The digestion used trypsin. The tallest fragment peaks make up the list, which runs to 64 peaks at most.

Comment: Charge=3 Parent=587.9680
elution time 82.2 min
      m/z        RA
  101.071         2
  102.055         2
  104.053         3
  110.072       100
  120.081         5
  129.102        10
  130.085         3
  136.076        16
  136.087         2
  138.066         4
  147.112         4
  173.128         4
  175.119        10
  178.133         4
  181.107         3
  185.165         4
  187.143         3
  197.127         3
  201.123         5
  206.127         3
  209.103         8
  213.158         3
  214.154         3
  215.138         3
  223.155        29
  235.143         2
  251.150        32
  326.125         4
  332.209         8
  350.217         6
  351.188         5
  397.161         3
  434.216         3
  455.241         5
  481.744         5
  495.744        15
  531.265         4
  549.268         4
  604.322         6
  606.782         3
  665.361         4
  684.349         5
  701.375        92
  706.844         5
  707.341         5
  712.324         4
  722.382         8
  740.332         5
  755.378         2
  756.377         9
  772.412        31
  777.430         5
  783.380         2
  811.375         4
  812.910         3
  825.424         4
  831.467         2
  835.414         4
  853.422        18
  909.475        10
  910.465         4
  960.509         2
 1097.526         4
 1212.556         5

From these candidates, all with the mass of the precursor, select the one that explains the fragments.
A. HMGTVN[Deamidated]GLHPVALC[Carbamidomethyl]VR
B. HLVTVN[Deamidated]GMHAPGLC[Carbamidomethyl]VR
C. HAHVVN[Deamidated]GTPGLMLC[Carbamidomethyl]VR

HLVTVN[Deamidated]GMHAPGLC[Carbamidomethyl]VR, labeled B. Series b and y, matched ions: 5 for A, 22 for B and 4 for C.

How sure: 0.99
Fragment ions: 110.072 (immonium H); 701.375 (y6); 251.150 (b2); 772.412 (y7); 223.155 (a2); 853.422 (b8); 495.744 (b9^2+); 175.119 (y1); 909.475 (y8); 756.377 (y14^2+); 209.103 (y3-NH3^2+); 332.209 (b3-H2O); 722.382 (b7); 604.322 (y5); 350.217 (b3); 455.241 (y8^2+); 707.341 (y13^2+ iso1); 1212.556 (y11); 201.123 (int(VT)); 351.188 (y6^2+); 684.349 (y6-NH3); 706.844 (y13^2+); 185.165 (int(LV-CO)); 665.361 (b6); 835.414 (b8-H2O); 173.128 (int(VT-CO)); 825.424 (a8); 531.265 (b10^2+); 326.125 (int(GMH)); 549.268 (y10^2+); 1097.526 (y10); 812.910 (y15^2+); 434.216 (y3); 606.782 (y11^2+); 104.053 (immonium M); 213.158 (int(LV)); 755.378 (y7-NH3)